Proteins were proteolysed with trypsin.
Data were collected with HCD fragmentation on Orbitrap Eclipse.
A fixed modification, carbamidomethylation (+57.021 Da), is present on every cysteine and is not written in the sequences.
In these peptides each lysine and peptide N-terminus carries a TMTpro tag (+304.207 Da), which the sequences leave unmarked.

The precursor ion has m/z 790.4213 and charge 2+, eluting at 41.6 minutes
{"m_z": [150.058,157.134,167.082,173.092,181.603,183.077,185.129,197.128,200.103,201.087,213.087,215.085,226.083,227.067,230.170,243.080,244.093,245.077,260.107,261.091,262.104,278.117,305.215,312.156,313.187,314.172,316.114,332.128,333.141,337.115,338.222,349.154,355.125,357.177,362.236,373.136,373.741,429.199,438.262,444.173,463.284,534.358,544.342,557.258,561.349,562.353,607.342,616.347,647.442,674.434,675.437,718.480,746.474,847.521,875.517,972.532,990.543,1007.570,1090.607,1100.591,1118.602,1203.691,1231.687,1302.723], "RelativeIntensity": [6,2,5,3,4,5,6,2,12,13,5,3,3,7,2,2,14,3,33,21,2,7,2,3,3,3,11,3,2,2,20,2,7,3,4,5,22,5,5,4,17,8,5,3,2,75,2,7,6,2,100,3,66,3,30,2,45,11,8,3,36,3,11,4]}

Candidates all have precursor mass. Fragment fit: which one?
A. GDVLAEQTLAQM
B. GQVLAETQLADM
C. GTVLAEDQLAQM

C - GTVLAEDQLAQM.

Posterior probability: 99%
Peak identities: y1 (150.058) | int LA-28 (157.134) | int AE-28 (173.092) | int AE-18 (183.077) | int LA (185.129) | int AQ (200.103) | int AE (201.087) | int ED-18 (227.067) | int DQ (244.093) | int ED (245.077) | y2-18 (260.107) | y2-17 (261.091) | y2 (278.117) | cleaved tag (305.215) | int QLA (313.187) | int LAE (314.172) | int AED (316.114) | y3-17 (332.128) | y3 (349.154) | int EDQ-18 (355.125) | int DQL (357.177) | b1 (362.236) | int EDQ (373.136) | int LAED (429.199) | int AEDQ (444.173) | b2 (463.284) | a3 (534.358) | b3-18 (544.342) | b3 (562.353) | a4 (647.442) | b4 (675.437) | a5 (718.480) | b5 (746.474) | a6 (847.521) | b6 (875.517) | b7-18 (972.532) | b7 (990.543) | a8 (1090.607) | b8-18 (1100.591) | b8 (1118.602) | a9 (1203.691) | b9 (1231.687) | b10 (1302.723)